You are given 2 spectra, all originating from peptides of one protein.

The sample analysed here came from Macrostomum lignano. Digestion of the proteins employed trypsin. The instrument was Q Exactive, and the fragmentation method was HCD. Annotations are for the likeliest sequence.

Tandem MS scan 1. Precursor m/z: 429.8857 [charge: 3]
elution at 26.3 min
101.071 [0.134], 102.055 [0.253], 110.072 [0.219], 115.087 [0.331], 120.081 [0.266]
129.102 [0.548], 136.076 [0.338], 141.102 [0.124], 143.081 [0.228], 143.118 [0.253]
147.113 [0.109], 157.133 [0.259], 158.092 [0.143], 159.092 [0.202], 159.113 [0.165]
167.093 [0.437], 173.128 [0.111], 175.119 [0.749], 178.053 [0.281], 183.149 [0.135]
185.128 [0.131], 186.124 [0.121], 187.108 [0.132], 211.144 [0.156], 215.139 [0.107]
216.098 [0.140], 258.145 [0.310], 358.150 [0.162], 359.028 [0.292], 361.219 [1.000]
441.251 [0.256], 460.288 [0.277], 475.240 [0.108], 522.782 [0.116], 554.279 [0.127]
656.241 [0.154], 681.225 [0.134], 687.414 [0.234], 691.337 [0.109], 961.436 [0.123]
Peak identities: y3 361.219; y1 175.119; Y immonium 136.076; y4 460.288; y7²⁺ 441.251; E immonium 102.055; y6 687.414; H immonium 110.072; y1-NH3 158.092; a2 216.098; y8²⁺ 522.782
Peptide: NEYH(cam)NLVSVR
How sure: 90%

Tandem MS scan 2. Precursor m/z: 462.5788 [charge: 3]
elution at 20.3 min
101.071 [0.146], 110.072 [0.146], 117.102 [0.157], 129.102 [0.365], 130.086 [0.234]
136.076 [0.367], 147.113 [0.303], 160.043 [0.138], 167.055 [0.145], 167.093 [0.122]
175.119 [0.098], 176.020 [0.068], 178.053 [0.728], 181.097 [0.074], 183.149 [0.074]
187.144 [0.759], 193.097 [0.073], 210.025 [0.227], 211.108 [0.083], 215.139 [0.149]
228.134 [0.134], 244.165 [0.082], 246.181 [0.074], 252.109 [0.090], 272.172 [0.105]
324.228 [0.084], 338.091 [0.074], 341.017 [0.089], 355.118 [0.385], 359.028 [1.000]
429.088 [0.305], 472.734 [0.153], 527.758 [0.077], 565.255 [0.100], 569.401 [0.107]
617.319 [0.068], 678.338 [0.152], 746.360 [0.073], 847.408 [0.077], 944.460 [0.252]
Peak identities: a2 187.144; y7 944.460; y7²⁺ 472.734; b2 215.139; Q immonium 101.071; y2 272.172; y1 175.119; y8-H2O²⁺ 527.758; y6 847.408; y5 746.360; y4 617.319
Peptide: TIVQPTEC(cam)K(cam)PR
How sure: 85%

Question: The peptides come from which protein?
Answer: VWFA domain-containing protein (BOX15_Mlig022224g1, A0A267GJ37).